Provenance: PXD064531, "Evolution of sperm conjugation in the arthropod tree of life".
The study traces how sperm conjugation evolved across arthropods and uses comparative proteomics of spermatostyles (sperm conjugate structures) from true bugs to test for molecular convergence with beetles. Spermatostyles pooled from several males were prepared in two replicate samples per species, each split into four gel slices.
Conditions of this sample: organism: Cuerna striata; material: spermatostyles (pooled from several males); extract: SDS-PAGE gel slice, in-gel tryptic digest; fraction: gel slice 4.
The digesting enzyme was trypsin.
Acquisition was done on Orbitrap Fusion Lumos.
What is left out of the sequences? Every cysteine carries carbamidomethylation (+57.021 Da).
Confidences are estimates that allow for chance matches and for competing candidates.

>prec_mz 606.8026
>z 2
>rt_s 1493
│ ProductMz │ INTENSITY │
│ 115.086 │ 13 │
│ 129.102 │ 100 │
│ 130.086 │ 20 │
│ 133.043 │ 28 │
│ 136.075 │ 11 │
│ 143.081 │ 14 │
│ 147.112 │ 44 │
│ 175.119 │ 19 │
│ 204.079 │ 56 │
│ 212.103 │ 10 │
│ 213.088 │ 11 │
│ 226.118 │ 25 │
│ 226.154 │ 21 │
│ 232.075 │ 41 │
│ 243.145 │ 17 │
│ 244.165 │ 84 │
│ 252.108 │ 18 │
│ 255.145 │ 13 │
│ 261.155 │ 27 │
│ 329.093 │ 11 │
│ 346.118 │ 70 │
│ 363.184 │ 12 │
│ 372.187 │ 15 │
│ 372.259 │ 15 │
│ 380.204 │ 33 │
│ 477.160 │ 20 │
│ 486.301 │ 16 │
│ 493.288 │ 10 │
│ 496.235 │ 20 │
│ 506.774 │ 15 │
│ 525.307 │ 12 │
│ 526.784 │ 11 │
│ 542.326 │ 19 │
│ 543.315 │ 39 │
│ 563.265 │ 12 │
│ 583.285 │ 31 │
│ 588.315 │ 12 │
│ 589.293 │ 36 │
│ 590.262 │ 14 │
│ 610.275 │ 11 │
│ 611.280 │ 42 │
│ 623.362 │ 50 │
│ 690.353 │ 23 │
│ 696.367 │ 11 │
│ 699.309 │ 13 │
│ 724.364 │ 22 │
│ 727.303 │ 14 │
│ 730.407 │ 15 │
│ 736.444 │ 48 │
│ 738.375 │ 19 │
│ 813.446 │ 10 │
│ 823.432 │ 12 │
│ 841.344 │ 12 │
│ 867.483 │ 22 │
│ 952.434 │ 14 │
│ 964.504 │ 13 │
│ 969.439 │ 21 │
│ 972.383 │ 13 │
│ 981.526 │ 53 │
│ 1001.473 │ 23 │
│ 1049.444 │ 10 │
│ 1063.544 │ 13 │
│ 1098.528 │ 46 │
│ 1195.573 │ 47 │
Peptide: CANMLHNKPK (0.99)
Formula: C50H85N17O14S2
Monoisotopic mass: 1211.5903 Da
Mass error: +0.3 ppm
Backbone bonds with an ion: 9 of 9
Protein match: C2HC/C3H-type domain-containing protein (g.35379, A0A1B6F175)
Fragment assignments:
ion	m/z
y1	147.112
y2	244.165
y3	372.259
y4	486.301
y5	623.362
y6	736.444
y7	867.483
y8	981.526
y9++	526.784
b2	232.075
b3	346.118
b4	477.160
b6	727.303
b7	841.344
b8	969.439
y1-H2O	129.102
y1-NH3	130.086
y2-H2O	226.154
y8-NH3	964.504
b3-NH3	329.093
a1	133.043
a2	204.079
a6	699.309
int NK	243.145
int HN	252.108
int HNK	380.204
int LHNK	493.288
int NMLH	496.235